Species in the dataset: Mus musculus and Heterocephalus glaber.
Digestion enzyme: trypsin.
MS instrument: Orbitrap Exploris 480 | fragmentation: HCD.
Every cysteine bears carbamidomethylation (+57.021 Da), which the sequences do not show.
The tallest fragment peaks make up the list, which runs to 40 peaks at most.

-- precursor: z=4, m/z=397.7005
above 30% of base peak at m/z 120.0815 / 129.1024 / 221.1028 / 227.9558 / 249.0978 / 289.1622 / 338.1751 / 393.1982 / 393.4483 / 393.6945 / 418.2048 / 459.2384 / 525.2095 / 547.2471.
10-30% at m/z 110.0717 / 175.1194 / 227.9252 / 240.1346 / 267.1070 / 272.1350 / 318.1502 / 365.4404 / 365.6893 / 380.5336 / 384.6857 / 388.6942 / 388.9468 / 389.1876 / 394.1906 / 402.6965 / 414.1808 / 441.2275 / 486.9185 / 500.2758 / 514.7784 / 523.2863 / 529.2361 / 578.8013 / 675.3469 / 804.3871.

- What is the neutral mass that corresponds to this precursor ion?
  The value is 1586.773 Da, the product of (m/z − 1.00728) and 4.

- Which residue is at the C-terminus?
  Arginine [R].

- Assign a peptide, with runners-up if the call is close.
  EHFEKLEKEENR
Confidence: 99%

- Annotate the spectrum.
  - 110.0717: immonium H
- 120.0815: immonium F
- 175.1194: y1
- 249.0978: b2-H2O
- 267.1070: b2
- 272.1350: y2-NH3
- 289.1622: y2
- 338.1751: y5++
- 365.4404: y11++++
- 365.6893: y11++++ M+1
- 393.1982: prec-H2O++++
- 393.4483: prec-H2O++++ M+1
- 393.6945: y6-H2O++
- 402.6965: y6++
- 414.1808: b3
- 418.2048: y3
- 441.2275: y10+++
- 459.2384: y7++
- 486.9185: y11+++
- 500.2758: int EKLE
- 514.7784: y8-NH3++
- 523.2863: y8++
- 525.2095: b4-H2O
- 529.2361: y4-H2O
- 547.2471: y4
- 578.8013: y9-H2O++
- 675.3469: y5
- 804.3871: y6